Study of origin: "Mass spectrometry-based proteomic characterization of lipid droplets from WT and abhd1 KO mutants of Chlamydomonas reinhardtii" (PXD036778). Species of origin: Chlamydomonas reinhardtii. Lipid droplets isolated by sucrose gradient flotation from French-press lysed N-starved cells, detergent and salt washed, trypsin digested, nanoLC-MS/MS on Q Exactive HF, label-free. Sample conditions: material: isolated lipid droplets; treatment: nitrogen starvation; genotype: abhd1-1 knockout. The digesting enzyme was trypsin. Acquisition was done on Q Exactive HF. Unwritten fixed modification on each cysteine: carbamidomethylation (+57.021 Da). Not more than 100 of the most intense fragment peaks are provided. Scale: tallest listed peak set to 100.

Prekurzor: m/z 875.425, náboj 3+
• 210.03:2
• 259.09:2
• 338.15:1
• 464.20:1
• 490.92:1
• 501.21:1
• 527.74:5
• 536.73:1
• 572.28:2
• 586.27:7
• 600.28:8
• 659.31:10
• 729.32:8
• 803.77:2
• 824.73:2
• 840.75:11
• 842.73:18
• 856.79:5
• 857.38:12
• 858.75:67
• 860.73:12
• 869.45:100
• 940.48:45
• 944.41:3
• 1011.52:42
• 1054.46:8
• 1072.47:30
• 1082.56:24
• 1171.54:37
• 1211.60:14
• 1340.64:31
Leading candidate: AHEYVEQSQVIEEAAAPLSAYYR
Reliability: 0.99
PTMs: none | Formula: C117H174N30O39 | Bonds covered: 16 of 22 | Protein: Terpene cyclase/mutase family member (CHLRE_01g011100v5, A0A2K3E5J2) | Protein positions: 440-462 | Organism: Chlamydomonas reinhardtii | Order not shown by the fragments: A1-E3, P17-L18, A20-R23
Marked peaks: 869.45 [y7]; 940.48 [y8]; 1011.52 [y9]; 1171.54 [b10]; 1340.64 [y12]; 1072.47 [b9]; 1082.56 [y10]; 1211.60 [y11]; 857.38 [b7]; 659.31 [y5]; 729.32 [b6]; 1054.46 [b9-H2O]; 600.28 [b5]; 586.27 [b10^2]; 527.74 [b9-H2O^2]; 944.41 [b8]; 572.28 [y4]; 259.09 [EE internal]; 501.21 [b4]; 536.73 [b9^2]; 338.15 [b3]